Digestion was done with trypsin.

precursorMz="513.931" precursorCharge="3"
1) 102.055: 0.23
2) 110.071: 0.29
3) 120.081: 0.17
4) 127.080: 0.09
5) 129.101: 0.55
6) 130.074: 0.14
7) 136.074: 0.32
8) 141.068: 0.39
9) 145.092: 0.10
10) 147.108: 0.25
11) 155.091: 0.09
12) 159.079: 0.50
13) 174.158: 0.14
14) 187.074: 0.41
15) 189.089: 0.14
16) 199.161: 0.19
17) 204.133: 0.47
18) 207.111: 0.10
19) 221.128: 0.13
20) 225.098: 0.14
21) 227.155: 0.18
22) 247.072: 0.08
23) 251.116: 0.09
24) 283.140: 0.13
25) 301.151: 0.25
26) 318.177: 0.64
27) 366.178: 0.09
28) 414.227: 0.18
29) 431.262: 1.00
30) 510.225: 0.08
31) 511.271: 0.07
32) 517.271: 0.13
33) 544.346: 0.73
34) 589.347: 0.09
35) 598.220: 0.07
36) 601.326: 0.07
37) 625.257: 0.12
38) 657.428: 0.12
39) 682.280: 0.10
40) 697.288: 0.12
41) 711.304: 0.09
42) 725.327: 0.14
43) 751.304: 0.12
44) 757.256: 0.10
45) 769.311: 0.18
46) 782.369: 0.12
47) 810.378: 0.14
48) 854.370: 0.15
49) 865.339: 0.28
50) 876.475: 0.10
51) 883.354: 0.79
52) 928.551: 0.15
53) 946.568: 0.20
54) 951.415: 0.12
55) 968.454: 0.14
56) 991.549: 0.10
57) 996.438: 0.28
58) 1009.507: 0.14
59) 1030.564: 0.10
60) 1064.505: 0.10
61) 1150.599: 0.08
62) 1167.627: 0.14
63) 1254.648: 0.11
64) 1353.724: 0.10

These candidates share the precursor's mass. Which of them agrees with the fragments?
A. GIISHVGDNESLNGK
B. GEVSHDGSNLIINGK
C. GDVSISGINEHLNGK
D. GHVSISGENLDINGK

(B)
Looking at matched b and y ions, we get 3 for A, 16 for B, 3 for C and 3 for D.

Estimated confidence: confident, 99%
Fragment ions: immonium E 102.055, immonium H 110.071, y1-H2O 129.101, a2 159.079, b2 187.074, y2 204.133, internal-SH 225.098, y3-NH3 301.151, y3 318.177, y4 431.262, b5 510.225, y5 544.346, b6 625.257, y6 657.428, b7 682.280, b8-H2O 751.304, b8 769.311, b9-H2O 865.339, b9 883.354, b10 996.438, y10 1030.564, y11-NH3 1150.599, y11 1167.627, y12 1254.648, y13 1353.724